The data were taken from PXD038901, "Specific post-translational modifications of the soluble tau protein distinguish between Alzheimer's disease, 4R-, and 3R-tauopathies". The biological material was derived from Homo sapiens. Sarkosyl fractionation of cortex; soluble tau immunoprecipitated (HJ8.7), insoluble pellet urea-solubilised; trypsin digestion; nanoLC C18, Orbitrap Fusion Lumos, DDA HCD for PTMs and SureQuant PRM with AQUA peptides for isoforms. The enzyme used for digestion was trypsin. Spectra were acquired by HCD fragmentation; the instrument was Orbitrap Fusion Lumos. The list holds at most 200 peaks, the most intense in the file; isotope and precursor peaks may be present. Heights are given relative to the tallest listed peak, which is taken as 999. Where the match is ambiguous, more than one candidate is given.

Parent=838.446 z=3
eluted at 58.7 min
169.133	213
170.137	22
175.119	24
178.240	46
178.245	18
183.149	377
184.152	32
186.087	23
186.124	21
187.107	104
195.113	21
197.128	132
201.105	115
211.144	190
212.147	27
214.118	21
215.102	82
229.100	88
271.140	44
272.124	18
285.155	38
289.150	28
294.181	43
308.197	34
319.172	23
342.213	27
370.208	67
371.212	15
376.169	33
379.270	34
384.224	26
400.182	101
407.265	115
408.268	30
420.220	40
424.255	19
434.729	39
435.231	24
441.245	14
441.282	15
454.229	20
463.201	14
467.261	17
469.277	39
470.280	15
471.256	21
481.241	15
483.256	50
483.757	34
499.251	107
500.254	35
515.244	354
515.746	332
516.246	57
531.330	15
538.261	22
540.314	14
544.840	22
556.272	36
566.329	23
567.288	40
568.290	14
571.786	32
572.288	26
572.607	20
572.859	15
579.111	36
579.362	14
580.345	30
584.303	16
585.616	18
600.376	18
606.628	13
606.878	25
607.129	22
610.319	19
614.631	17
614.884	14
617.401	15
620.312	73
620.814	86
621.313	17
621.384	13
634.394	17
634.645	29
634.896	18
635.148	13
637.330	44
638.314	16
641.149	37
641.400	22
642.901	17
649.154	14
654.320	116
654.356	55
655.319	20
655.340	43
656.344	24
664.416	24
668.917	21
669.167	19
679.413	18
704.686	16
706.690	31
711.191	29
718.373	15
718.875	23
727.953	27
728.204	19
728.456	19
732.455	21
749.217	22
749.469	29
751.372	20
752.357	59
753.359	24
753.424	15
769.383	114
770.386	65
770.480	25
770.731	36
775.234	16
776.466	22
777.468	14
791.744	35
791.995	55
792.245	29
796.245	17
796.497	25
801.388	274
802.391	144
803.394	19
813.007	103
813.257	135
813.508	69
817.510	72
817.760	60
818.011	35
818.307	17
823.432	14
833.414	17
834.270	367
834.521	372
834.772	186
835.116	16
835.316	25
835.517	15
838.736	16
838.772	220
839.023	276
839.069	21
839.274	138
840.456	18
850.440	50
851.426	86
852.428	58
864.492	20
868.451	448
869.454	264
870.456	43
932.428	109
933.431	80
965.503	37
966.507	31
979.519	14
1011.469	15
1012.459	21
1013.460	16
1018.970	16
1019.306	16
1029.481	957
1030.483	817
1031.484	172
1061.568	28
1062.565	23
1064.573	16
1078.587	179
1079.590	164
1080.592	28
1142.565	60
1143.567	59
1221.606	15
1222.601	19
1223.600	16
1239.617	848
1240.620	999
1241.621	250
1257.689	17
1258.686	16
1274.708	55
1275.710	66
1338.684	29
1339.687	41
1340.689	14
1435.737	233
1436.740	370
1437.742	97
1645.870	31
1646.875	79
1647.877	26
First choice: DVGQVGVNVPIPVPLPMFSFTGSR
Estimated confidence: very strong, 99%
Modified residues: none | Elemental formula: C115H181N29O32S | Calculated mass: 2512.3148 Da | Bonds covered: 21 of 23 | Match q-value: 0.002 | Source protein: Methylmalonate-semialdehyde/malonate-semialdehyde dehydrogenase [acylating], mitochondrial (ALDH6A1, Q02252) | Location: 465-488 | Protein's organism: Homo sapiens | Observed mass: 2512.316 Da | Termini: one end was not made by the enzyme | Residues whose order the peaks leave open: D1-V2, G22-S23
Annotated peaks: {"175.12": "y1", "319.17": "y3", "420.22": "y4", "567.29": "y5", "654.32": "y6", "801.39": "y7", "932.43": "y8", "1029.48": "y9", "515.24": "y9 2+", "1142.57": "y10", "571.79": "y10 2+", "1239.62": "y11", "620.31": "y11 2+", "1338.68": "y12", "1435.74": "y13", "718.37": "y13 2+", "1645.87": "y15", "215.10": "b2", "272.12": "b3", "400.18": "b4", "499.25": "b5", "556.27": "b6", "655.34": "b7", "769.38": "b8", "868.45": "b9", "965.50": "b10", "1078.59": "b11", "1274.71": "b13", "1011.47": "y9-H2O", "1012.46": "y9-NH3", "1221.61": "y11-H2O", "1222.60": "y11-NH3", "481.24": "b5-H2O", "538.26": "b6-H2O", "637.33": "b7-H2O", "638.31": "b7-NH3", "751.37": "b8-H2O", "752.36": "b8-NH3", "850.44": "b9-H2O", "851.43": "b9-NH3", "1061.57": "b11-NH3", "1257.69": "b13-NH3", "187.11": "a2", "471.26": "a5", "840.46": "a9", "169.13": "int(VP-CO)", "183.15": "int(PI-CO)", "186.09": "int(GQ)", "186.12": "int(VN-CO)", "197.13": "int(VP)", "201.11": "int(PM-CO)", "211.14": "int(PI)", "214.12": "int(VN)", "229.10": "int(PM)", "271.14": "int(GVN)", "285.16": "int(VGQ)", "294.18": "int(PVP)", "308.20": "int(PIP)", "370.21": "int(VGVN)", "376.17": "int(PMF)", "384.22": "int(VGQV)", "407.27": "int(VPIP)", "424.26": "int(NVPI)", "463.20": "int(PMFS)", "617.40": "int(PIPVPL)", "170.14": "int(VP-CO) isotope", "184.15": "int(PI-CO) isotope", "212.15": "int(PI) isotope", "371.21": "int(VGVN) isotope", "408.27": "int(VPIP) isotope", "500.25": "b5 isotope", "515.75": "y9 2+ isotope", "516.25": "y9 2+ 2nd isotope", "568.29": "y5 isotope", "572.29": "y10 2+ isotope", "620.81": "y11 2+ isotope", "621.31": "y11 2+ 2nd isotope", "655.32": "y6 isotope", "656.34": "b7 isotope", "718.88": "y13 2+ isotope", "753.36": "b8-NH3 isotope", "770.39": "b8 isotope", "802.39": "y7 isotope", "803.39": "y7 2nd isotope", "852.43": "b9-NH3 isotope", "869.45": "b9 isotope", "870.46": "b9 2nd isotope", "933.43": "y8 isotope", "966.51": "b10 isotope", "1013.46": "y9-NH3 isotope", "1030.48": "y9 isotope", "1031.48": "y9 2nd isotope", "1062.57": "b11-NH3 isotope", "1079.59": "b11 isotope", "1080.59": "b11 2nd isotope", "1143.57": "y10 isotope", "1223.60": "y11-NH3 isotope", "1240.62": "y11 isotope", "1241.62": "y11 2nd isotope", "1258.69": "b13-NH3 isotope", "1275.71": "b13 isotope", "1339.69": "y12 isotope", "1340.69": "y12 2nd isotope", "1436.74": "y13 isotope", "1437.74": "y13 2nd isotope"}